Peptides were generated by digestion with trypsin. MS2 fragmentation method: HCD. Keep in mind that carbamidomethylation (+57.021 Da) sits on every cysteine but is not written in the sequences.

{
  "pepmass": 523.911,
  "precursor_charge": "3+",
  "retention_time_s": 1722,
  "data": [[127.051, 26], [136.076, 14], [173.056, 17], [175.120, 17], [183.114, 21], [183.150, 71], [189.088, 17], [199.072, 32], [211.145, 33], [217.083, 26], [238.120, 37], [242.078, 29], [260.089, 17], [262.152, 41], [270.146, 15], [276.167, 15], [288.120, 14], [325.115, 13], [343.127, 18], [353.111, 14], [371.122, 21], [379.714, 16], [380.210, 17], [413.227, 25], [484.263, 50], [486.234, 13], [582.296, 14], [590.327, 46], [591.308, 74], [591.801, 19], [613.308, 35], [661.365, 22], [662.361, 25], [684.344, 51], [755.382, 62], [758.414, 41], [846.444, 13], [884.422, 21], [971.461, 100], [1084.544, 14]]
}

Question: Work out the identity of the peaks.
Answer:
175.120,y1 +R
276.167,y2 +T
413.227,y3 +H
484.263,y4 +A
613.308,y5 +Q[Deamidated]
684.344,y6 +A
755.382,y7 +A
884.422,y8 +E
971.461,y9 +S
486.234,y9++
1084.544,y10 +L
591.308,y11++ +P
173.056,b2 +GD
260.089,b3 +S
582.296,y11-H2O++
242.078,b3-H2O
371.122,b4-H2O
183.150,internal-PL-CO
189.088,internal-SE-CO
199.072,internal-SE-H2O
211.145,internal-PL
217.083,internal-SE
288.120,internal-SEA

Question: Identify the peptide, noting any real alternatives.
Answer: {"GDSEPLSEAAQ[Deamidated]AHTR": "99%"}

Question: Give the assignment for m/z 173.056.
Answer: Assignment for m/z 173.056: b2, i.e. the first 2 residues (GD), charge 1+.

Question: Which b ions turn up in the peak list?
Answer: b2 and b3.